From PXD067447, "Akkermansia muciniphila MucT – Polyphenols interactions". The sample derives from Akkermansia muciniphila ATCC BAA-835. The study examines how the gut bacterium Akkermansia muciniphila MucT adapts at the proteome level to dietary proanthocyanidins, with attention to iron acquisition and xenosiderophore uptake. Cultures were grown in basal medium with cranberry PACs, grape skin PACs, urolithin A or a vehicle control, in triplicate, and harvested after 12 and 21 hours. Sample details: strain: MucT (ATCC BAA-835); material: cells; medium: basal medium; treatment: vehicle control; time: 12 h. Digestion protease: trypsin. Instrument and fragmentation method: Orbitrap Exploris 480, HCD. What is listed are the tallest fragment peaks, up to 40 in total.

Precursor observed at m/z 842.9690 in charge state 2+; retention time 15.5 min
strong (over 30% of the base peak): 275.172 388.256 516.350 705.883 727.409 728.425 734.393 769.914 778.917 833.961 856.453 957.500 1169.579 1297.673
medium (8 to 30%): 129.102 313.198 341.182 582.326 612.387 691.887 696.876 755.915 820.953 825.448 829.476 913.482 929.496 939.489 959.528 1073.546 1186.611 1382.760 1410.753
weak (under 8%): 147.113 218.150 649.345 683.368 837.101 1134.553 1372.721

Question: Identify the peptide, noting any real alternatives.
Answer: GVRVTVDETPDKIGAK
Match probability: 99%
Close rivals: n/a

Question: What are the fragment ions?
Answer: 147.113 y1 | 218.150 y2 | 275.172 y3 | 388.256 y4 | 516.350 y5 | 728.425 y7 | 829.476 y8 | 1073.546 y10 | 1372.721 y13 | 313.198 b3 | 612.387 b6 | 727.409 b7 | 856.453 b8 | 957.500 b9 | 1169.579 b11 | 1297.673 b12 | 649.345 b12 2+ | 1410.753 b13 | 705.883 b13 2+ | 734.393 b14 2+ | 769.914 b15 2+ | 755.915 y14-H2O 2+ | 939.489 b9-H2O | 696.876 b13-H2O 2+ | 129.102 a2 | 1382.760 a13 | 833.961 p-H2O 2+ | 341.182 int(PDK) | 582.326 int(PDKIGA)

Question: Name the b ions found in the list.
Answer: b3, b6, b7, b8, b9, b11, b12, b13, b14 and b15.

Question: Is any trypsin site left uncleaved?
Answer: 2 in total, after R3 and K12.

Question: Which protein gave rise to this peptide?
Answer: Threonine--tRNA ligase (thrS, B2UMJ4), residues 555 to 570.

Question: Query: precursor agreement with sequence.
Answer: The calculated value is m/z 842.9651, and the resulting error is +4.7 ppm.